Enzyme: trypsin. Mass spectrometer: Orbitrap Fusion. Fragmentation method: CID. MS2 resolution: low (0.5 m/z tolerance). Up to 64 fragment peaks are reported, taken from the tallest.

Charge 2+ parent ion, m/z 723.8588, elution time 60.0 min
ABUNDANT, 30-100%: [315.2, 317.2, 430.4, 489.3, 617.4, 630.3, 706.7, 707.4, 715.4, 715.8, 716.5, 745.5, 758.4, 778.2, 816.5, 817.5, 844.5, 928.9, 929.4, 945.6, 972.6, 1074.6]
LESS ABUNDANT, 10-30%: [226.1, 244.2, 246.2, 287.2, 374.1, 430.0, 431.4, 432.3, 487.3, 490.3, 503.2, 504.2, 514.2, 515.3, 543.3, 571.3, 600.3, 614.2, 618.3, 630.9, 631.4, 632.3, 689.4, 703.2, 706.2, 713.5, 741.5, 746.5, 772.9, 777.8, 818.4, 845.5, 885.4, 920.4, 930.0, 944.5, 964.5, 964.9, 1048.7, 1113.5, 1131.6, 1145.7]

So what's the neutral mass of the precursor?
1445.703 Da, i.e. (m/z − 1.00728) × 2.

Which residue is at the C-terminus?
The residue is arginine (R).

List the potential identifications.
STNAEQADSILAAR
Probability correct: 0.99

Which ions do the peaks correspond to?
715.8  precursor-NH3++
317.2  y3
817.5  b8
430.4  y4
745.5  y7
630.3  y6 or y12++
816.5  y8
746.5  y7 M+1
246.2  y2
503.2  b5
944.5  y9
818.4  b8 M+1
1113.5  b11-NH3
614.2  b6-NH3
543.3  y5
374.1  b4

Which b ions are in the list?
b4, b5 and b8.

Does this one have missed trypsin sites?
None.

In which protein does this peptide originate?
Calponin-homology (CH) domain-containing protein (AB1Y20_004954, A0AB34J560), residues 144 to 157.